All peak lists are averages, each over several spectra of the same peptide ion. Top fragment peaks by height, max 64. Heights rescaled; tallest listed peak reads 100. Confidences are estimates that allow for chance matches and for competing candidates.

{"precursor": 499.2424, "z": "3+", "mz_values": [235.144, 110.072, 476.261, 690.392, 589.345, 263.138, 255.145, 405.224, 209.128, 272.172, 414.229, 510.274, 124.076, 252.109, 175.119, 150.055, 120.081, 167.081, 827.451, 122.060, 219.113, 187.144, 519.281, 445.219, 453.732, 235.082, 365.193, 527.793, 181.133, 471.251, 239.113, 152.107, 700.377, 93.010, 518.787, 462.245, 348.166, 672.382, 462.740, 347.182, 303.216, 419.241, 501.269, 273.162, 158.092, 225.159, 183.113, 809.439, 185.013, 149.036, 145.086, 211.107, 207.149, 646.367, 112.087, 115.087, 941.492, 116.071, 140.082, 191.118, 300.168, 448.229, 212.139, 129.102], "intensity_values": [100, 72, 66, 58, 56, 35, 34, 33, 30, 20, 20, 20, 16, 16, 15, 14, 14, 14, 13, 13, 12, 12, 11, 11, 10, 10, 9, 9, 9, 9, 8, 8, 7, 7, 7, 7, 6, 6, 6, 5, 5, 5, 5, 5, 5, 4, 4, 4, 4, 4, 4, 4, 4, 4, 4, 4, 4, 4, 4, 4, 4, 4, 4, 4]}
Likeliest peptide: M(ox)T(ph)ILNHTLGFPR
Match confidence: 0.85
Alternative assignments: M(ox)T(ph)IINHTLGFPR [0.15]
Modifications: oxidation on M1 and phosphorylation on T2; Share of listed intensity explained: 55%; Residues the ladder does not order: M1-I3
Peak assignments, taking the likeliest candidate:
mz,ion
175.119,y1
272.172,y2
419.241,y3
476.261,y4
589.345,y5
690.392,y6
827.451,y7
414.229,y7(2+)
941.492,y8
471.251,y8(2+)
527.793,y9(2+)
158.092,y1-NH3
255.145,y2-NH3
672.382,y6-H2O
809.439,y7-H2O
405.224,y7-H2O(2+)
462.245,y8-H2O(2+)
462.740,y8-NH3(2+)
518.787,y9-H2O(2+)
519.281,y9-NH3(2+)
239.113,internal HT
252.109,internal NH
365.193,internal LNH
110.072,imm(H)
112.087,imm(R-NH3)
120.081,imm(F)

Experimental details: Organism of origin: Escherichia coli. Peptides were fragmented with HCD.